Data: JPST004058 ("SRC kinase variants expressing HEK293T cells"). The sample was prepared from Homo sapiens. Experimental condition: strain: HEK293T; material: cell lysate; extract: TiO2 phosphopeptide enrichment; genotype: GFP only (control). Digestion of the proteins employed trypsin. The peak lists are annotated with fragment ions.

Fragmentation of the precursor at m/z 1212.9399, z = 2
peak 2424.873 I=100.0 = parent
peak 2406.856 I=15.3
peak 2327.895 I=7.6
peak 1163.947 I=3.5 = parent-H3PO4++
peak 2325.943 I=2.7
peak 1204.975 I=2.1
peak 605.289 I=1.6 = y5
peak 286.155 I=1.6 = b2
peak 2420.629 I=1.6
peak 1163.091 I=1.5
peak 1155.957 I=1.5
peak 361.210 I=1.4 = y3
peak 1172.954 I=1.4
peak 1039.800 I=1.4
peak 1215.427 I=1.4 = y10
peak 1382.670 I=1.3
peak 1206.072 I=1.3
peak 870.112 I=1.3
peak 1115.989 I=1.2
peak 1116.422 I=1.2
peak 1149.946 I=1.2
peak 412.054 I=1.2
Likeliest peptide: EREAANEAGDS(ph)S(ph)QDEAEDDVK, probability 60%
Neutral mass: 2423.865 Da